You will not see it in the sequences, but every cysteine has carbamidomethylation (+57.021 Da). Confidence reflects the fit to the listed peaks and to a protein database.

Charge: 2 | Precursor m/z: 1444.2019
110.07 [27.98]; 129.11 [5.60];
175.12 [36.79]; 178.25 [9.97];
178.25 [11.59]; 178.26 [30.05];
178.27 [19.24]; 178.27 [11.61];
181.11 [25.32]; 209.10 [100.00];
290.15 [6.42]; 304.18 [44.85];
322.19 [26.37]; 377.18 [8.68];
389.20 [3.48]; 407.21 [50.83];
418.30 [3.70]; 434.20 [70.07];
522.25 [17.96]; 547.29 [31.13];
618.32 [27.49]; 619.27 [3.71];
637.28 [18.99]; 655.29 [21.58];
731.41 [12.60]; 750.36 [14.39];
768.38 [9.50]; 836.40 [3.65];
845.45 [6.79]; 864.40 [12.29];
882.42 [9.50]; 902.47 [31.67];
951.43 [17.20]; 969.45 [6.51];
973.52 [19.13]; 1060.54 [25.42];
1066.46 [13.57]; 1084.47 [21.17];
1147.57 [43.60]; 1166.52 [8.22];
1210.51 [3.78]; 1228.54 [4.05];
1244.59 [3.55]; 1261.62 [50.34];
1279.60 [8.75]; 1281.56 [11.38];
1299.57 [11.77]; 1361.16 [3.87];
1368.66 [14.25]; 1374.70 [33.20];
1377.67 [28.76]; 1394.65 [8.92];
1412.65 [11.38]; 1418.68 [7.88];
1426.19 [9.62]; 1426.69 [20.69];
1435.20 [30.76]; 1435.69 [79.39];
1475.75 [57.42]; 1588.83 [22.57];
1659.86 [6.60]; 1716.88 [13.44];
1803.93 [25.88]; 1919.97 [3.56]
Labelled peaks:
175.12 y1 +R
290.15 y2 +D
377.18 y3 +S
434.20 y4 +G
547.29 y5 +I
618.32 y6 +A
731.41 y7 +L
845.45 y8 +N
902.47 y9 +G
973.52 y10 +A
1060.54 y11 +S
1147.57 y12 +S
1261.62 y13 +N
1374.70 y14 +L
1475.75 y15 +T
1588.83 y16 +I
1659.86 y17 +A
1716.88 y18 +G
1803.93 y19 +S
209.10 b2 +HA
322.19 b3 +L
655.29 b5 +W[Dioxidation]D
768.38 b6 +L
882.42 b7 +N
969.45 b8 +S
1084.47 b9 +D
1228.54 b11 +SG
1299.57 b12 +A
1412.65 b13 +I
1244.59 y13-NH3
304.18 b3-H2O
522.25 b4-H2O
637.28 b5-H2O
750.36 b6-H2O
864.40 b7-H2O
1066.46 b9-H2O
1210.51 b11-H2O
1281.56 b12-H2O
1394.65 b13-H2O
181.11 a2
1435.20 parent-H2O²⁺
1435.69 parent-NH3²⁺
110.07 imm H
Peptide: HALW[Dioxidation]DLNSDSGAITLNSSAGNLAIGSDR
Confidence in the match: 90%
Runners-up: none found
PTMs: dioxidation on W4
Molecular formula: C120H191N37O46
Calculated mass: 2886.3744 Da
Error: +5.1 ppm
Stretches of unproven order: H1-A2, W4-D5

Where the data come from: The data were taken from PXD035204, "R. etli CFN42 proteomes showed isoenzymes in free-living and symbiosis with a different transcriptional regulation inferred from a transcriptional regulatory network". The sample was taken from Rhizobium etli CFN 42. Sample details: strain: CFN42; material: bacteroids from root nodules; setting: symbiosis with Phaseolus vulgaris; time: 18 days post-inoculation. The proteins had been digested by trypsin. Which instrument and fragmentation? LTQ and HCD.